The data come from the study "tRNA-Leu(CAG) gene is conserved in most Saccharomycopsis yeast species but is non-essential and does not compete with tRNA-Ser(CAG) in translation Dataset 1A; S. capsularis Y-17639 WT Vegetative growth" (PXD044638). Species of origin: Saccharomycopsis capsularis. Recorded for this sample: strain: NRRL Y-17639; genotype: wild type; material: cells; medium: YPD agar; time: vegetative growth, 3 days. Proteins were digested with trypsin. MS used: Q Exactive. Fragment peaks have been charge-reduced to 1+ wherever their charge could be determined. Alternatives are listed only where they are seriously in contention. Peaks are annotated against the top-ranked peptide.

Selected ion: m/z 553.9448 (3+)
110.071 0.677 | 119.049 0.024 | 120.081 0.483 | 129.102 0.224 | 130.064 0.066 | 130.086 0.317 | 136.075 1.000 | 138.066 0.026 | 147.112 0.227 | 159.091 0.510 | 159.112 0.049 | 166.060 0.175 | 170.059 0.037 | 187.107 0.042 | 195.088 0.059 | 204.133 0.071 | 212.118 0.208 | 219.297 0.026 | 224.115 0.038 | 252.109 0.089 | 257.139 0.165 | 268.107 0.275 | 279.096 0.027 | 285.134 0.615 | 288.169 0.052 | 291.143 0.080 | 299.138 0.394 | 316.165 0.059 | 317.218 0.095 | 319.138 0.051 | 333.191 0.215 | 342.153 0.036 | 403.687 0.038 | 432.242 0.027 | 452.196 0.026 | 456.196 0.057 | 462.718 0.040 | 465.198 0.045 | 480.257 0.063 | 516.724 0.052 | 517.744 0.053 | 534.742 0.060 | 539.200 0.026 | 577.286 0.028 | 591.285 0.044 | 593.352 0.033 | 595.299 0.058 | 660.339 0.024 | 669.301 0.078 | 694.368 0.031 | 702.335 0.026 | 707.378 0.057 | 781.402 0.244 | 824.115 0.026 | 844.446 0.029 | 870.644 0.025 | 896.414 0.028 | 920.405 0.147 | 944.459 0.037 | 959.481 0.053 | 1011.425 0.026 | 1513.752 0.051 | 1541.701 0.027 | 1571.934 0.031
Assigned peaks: 110.071 imm. H | 120.081 imm. F | 129.102 y1-H2O | 130.086 y1-NH3 | 147.112 y1 | 159.091 imm. W | 195.088 HG internal | 224.115 NH-CO internal | 252.109 NH internal | 257.139 a2 | 285.134 b2 | 316.165 y2-NH3 | 319.138 GGGF internal | 333.191 y2 | 342.153 b3 | 456.196 b5 | 480.257 y3 | 593.352 y4 | 702.335 b7 | 707.378 y5 | 844.446 y6
Interpretation: FHGGGFVNHNLFWK, 0.99
Molecular formula: C81H106N22O17; Calculated mass: 1658.8106 Da; Mass error: +1.2 ppm; Share of listed intensity explained: 50%; Bonds covered: 10 of 13; From protein: Superoxide dismutase (DASC09_019920, A0AAV5QJ74); Location: 97-110; Neutral mass: 1658.813 Da